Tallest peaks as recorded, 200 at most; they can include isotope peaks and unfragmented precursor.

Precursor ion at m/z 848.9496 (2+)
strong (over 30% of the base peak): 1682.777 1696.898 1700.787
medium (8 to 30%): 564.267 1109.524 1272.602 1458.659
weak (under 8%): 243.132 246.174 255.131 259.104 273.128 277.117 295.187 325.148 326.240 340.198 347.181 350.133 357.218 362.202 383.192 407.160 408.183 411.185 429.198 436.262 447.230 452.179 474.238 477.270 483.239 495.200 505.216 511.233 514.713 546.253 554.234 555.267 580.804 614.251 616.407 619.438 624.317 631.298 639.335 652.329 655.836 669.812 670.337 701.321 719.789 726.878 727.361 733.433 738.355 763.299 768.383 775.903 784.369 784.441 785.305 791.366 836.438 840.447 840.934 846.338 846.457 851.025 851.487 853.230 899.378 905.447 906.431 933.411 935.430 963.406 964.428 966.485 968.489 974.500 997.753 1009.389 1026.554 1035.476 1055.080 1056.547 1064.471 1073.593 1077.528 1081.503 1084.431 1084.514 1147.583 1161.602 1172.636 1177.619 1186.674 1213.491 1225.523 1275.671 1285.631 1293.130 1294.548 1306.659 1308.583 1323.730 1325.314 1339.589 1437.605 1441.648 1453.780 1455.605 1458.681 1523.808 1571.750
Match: MIEHLNLDDKELVK, probability 90%
Molecular formula: C74H125N19O24S; Calculated monoisotopic mass: 1695.8866 Da; Precursor mass error: -1.1 ppm; Cleavages seen: 10 of 13; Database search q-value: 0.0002; Organism: Homo sapiens; Neutral mass: 1695.885 Da
Peak labels: a4 483.239; b4 511.233; y5 616.407; b5 624.317; b11(2+) 669.812; y12(2+) 726.878; b6 738.355; b13(2+) 775.903; p-17(2+) 840.447; y7 846.457; b8 966.485; y9-17 1056.547; b9-17 1064.471; y9 1073.593; b9 1081.503; y10 1186.674; y11 1323.730; p 1696.898

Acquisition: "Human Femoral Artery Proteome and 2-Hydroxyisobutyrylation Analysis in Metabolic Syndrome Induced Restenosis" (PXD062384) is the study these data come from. The sample was prepared from Homo sapiens. The proteins were cleaved with trypsin. Recorded on timsTOF Pro. Fragments with a clear isotope pattern were recalculated as singly charged ions.